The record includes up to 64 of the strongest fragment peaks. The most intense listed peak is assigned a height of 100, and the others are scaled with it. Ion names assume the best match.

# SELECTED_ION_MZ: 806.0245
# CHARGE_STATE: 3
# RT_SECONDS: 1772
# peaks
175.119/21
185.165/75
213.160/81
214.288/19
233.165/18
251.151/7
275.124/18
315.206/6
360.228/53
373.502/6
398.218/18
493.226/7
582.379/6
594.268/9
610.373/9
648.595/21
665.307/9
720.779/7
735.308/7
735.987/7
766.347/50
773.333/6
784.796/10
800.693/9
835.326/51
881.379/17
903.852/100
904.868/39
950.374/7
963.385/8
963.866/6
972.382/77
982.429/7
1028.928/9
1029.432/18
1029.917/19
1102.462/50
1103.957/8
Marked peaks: y1 +R at 175.119, y4 +C(+57.02)SA at 493.226, y5 +T at 594.268, y6 +A at 665.307, y7 +T at 766.347, y8 +D at 881.379, y9 +T at 982.429, y14++ at 784.796, y15++ +T at 835.326, y16++ +H at 903.852, y17++ +H at 972.382, y18++ +I at 1028.928, y19++ +F at 1102.462, y19+++ at 735.308, b2 +VI at 213.160, b3 +F at 360.228, b5 +IH at 610.373, y17-H2O++ at 963.385, y17-NH3++ at 963.866, a2 at 185.165, a5 at 582.379, int. IH at 251.151, int. HH at 275.124, int. FIH at 398.218, y18++ isotope at 1029.432
Assignment: VIFIHHTETSSC(+57.02)TDTATC(+57.02)SAR plus a sodium ion in place of a proton (+21.982 Da), site not determined
Match confidence: good, 90%
From protein: Peptidoglycan-recognition protein (DPMN_056893, A0A9D4CSJ6)
Protein positions: 50-70
Protein's organism: Dreissena polymorpha
Observed mass: 2415.052 Da

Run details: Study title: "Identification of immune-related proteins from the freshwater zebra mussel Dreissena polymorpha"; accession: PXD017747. Origin (species): Dreissena polymorpha. Proteins were digested with trypsin. Instrument of acquisition: Q Exactive HF.